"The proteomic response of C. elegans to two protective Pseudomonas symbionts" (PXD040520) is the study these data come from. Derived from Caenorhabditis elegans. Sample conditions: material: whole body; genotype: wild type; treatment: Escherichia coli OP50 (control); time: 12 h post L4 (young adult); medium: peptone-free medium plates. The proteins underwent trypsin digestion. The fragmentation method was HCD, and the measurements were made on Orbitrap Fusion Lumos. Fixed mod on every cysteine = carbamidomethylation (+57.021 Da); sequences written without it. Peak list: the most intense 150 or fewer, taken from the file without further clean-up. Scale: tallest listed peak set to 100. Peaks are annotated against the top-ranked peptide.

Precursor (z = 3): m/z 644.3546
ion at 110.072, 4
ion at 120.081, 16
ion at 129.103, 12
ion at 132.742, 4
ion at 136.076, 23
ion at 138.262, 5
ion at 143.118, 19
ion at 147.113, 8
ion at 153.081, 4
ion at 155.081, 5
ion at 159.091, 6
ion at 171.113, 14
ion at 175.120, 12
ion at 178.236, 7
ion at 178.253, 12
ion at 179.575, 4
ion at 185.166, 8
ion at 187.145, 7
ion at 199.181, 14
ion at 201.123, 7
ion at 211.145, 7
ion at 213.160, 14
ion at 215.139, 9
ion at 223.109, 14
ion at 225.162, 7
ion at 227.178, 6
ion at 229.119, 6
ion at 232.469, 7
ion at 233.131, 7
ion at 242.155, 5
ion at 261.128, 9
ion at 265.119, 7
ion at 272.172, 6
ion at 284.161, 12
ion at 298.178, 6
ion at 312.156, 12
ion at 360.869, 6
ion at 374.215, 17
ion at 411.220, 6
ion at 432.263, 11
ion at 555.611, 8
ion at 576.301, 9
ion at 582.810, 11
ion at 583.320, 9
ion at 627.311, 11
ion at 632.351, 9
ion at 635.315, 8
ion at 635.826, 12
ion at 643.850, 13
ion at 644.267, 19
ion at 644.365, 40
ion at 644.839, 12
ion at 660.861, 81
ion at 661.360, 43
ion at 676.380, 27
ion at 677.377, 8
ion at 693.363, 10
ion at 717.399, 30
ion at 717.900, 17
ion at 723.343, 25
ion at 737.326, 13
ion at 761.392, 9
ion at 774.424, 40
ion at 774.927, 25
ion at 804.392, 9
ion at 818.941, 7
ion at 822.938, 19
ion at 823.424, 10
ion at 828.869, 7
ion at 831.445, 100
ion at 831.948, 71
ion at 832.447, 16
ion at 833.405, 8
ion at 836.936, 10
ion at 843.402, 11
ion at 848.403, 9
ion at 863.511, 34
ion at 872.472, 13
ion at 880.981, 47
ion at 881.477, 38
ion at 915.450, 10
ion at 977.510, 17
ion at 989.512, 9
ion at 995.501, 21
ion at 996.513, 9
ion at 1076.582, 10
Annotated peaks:
- 831.445: y14 2+
- 660.861: y11 2+
- 831.948: y14 2+ 13C
- 880.981: y15 2+
- 661.360: y11 2+ 13C
- 774.424: y13 2+
- 881.477: y15 2+ 13C
- 717.399: y12 2+
- 774.927: y13 2+ 13C
- 136.076: imm. Y
- 822.938: y14-NH3 2+
- 143.118: a2
- 717.900: y12 2+ 13C
- 832.447: y14 2+ 13C2
- 120.081: imm. F
- 171.113: b2
- 213.160: int LV
- 872.472: y15-NH3 2+
- 175.120: y1
- 582.810: y9 2+
- 632.351: y10 2+
- 185.166: int LV-CO
- 201.123: int LS
- 298.178: int LSP
- 272.172: y2
Match: GLVNNIGVRPEYFLSPR (prob. 99%)
Modifications: none; Formula: C88H139N25O24; Calculated monoisotopic mass: 1930.0425 Da; Precursor error: -0.3 ppm; Explained intensity: 51%; Backbone bonds with an ion: 9 of 16; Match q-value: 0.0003; Protein match: Nuclear pore complex protein 5 (npp-5, Q19131); Organism: Caenorhabditis elegans; Order taken from the database: G1-L2, R9-S15